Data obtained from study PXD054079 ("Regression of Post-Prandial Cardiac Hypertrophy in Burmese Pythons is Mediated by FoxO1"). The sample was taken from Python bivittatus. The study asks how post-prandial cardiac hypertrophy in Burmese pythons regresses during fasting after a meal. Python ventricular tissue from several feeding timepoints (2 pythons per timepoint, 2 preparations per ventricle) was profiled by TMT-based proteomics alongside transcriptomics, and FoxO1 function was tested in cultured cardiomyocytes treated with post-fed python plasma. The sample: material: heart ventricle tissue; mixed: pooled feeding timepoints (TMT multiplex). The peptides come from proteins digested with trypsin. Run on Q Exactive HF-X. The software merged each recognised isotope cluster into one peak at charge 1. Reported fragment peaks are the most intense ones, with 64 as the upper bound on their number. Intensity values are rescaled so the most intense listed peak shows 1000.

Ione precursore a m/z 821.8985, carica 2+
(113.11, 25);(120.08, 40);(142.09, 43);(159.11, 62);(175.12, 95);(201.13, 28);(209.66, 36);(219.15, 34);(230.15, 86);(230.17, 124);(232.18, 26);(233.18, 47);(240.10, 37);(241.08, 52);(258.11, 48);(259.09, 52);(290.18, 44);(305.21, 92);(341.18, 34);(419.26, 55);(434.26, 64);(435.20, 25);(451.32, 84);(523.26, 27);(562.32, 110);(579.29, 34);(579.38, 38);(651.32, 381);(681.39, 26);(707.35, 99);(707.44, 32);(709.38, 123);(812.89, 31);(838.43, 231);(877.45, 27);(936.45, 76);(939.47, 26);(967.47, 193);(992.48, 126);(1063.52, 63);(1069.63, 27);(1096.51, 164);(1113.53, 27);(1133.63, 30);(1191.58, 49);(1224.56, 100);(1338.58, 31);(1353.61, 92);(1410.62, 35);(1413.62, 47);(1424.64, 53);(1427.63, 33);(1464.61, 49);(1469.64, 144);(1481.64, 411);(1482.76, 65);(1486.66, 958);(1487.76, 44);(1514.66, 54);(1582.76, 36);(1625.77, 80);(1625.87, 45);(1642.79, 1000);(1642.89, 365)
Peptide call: [TMTpro]-NC[Carbamidomethyl]QLGDQANYR
Confidence: 99%
Alternatives: nothing close
Modifications: a TMTpro tag on the N-terminus and carbamidomethylation on C2 | Calculated mass: 1641.7854 Da | Matched intensity: 31% | Bonds covered: 8 of 10 | Taxon: Python bivittatus | Observed mass: 1641.782 Da | Order not fixed by the main ion series: L4-G5, N9-Y10
Fragment ions: y1 = 175.12, tag ion = 305.21, b1 = 419.26, y3-NH3 = 435.20, y4 = 523.26, b2 = 579.29, y5 = 651.32, b3 = 707.35, prec-H2O++ = 812.89, b5 = 877.45, y8 = 936.45, b6 = 992.48, b8 = 1191.58, prec = 1642.79